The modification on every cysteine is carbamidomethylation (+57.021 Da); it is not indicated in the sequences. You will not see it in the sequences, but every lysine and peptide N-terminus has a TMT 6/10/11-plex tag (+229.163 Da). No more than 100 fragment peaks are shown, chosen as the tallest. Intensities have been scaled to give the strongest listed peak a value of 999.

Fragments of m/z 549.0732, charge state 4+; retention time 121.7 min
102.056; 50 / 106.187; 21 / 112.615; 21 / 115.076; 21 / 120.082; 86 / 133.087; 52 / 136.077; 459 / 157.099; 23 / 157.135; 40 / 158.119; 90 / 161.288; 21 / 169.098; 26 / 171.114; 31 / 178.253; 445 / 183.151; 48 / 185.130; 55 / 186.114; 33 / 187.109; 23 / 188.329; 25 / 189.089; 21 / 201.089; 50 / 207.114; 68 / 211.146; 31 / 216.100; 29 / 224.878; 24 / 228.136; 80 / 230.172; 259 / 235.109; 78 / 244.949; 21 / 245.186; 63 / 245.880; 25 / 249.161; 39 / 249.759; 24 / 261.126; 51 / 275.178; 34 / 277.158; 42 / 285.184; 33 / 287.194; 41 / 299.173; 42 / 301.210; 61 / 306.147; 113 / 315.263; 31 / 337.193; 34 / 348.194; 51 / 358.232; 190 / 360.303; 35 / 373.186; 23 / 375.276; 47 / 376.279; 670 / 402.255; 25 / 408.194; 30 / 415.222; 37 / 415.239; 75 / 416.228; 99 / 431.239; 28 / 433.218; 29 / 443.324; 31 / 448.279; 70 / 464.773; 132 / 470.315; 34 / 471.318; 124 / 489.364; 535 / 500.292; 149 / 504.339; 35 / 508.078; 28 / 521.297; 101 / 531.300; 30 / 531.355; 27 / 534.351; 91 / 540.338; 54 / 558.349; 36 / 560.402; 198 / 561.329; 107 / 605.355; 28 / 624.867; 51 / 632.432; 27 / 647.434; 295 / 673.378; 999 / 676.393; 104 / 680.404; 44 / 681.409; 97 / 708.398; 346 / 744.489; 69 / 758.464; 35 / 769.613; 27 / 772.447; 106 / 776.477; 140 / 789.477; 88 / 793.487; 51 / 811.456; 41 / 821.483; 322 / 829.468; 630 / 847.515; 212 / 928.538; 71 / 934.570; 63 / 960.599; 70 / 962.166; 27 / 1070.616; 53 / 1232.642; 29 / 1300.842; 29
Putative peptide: GAISDVGVAAYLAESALK, almost certain
Formula: C93[13C]8H167N21[15N]2O30; Calculated monoisotopic mass: 2192.2458 Da; Bond coverage: 16 of 17; Protein: Formiminotransferase-cyclodeaminase (Dhaf_3495, B8FQ52); Location: 146-163; Neutral mass: 2192.264 Da; Stretches of unproven order: none
Labelled peaks: 376.279 = y1, 489.364 = y2, 245.186 = y2²⁺, 560.402 = y3, 647.434 = y4, 776.477 = y5, 847.515 = y6, 960.599 = y7, 287.194 = b1, 358.232 = b2, 471.318 = b3, 558.349 = b4, 673.378 = b5, 772.447 = b6, 829.468 = b7, 928.538 = b8, 1070.616 = b10, 758.464 = y5-H2O, 624.867 = y10-NH3²⁺, 540.338 = b4-H2O, 811.456 = b7-H2O, 443.324 = a3, 157.099 = internal-VG, 157.135 = internal-AI-CO, 171.114 = internal-VA, 185.130 = internal-AI, 201.089 = internal-AE, 207.114 = internal-AY-CO, 228.136 = internal-GVA, 235.109 = internal-AY, 249.161 = internal-YL-CO, 277.158 = internal-YL, 299.173 = internal-GVAA, 306.147 = internal-AAY, 348.194 = internal-AYL, 415.222 = internal-ISDV, 102.056 = immonium E, 136.077 = immonium Y, 230.172 = cleaved tag

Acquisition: Source organism: Desulfitobacterium hafniense DCB-2. Cell pellets sonicated, SDS-solubilised, FASP digestion with Lys-C/trypsin, TMT10plex labelling, pooled, OFF-Gel fractionation into 12 fractions; nano RP C18 LC on Orbitrap Fusion Lumos, top-speed DDA with HCD. Experimental condition: strain: DCB-2; material: cells; extract: OFF-Gel peptide fraction; fraction: 02. Peptides were generated by digestion with trypsin. MS/MS on Orbitrap Fusion Lumos, fragmentation by HCD.